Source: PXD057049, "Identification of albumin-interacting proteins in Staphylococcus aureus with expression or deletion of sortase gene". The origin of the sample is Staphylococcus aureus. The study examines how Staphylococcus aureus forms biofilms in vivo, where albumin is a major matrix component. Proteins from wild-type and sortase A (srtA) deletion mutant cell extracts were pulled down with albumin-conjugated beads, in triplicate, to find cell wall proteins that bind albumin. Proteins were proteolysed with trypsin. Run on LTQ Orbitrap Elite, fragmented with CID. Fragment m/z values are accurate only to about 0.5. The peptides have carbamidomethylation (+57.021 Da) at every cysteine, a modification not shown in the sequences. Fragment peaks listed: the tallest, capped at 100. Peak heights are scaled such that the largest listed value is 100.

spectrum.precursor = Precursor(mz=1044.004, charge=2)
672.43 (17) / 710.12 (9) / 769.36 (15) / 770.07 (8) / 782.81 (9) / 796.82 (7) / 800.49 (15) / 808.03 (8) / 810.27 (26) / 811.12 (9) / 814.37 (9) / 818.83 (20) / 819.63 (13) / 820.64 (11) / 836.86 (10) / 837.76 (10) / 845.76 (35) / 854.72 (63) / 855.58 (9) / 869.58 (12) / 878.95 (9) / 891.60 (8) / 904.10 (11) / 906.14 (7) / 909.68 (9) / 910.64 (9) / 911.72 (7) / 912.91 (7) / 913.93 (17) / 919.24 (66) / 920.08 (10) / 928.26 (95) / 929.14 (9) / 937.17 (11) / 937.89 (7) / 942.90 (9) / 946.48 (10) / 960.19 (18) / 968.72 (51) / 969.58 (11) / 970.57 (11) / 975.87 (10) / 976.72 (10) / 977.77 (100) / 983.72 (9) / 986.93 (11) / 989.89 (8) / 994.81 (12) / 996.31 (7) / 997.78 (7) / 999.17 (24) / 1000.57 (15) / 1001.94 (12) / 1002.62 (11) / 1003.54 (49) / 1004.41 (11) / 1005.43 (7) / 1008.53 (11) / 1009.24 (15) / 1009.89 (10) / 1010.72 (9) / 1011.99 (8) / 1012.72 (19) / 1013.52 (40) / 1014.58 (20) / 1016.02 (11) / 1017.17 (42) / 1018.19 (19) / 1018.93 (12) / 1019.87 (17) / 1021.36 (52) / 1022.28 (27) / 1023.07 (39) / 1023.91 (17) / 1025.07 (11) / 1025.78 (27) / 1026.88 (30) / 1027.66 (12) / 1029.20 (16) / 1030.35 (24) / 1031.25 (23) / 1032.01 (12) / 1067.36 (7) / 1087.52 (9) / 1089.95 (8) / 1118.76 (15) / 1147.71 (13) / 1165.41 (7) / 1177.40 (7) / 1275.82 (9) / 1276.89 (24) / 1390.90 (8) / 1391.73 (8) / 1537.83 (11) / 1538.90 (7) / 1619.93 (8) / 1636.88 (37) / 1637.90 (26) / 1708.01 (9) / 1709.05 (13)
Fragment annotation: y9 at 1087.52 | y17++ at 1008.53 | b6 at 672.43 | b7 at 800.49 | b9 at 1000.57 | b10 at 1147.71 | b13 at 1537.83 | b14 at 1636.88 | b15 at 1708.01 | b15++ at 854.72 | b16++ at 928.26 | b17++ at 977.77 | b14-NH3 at 1619.93 | b13 M+1 at 1538.90 | b14 M+1 at 1637.90
Possible identities:
- ATEEQLKTVM(ox)ENFVAFVD, probability 0.99
Formula: C92H143N21O32S; Calculated mass: 2085.9929 Da; Intensity explained: 25%; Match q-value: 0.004; Protein: Albumin (ALB, P02769); Protein's organism: Bos taurus; Termini: one end was not made by the enzyme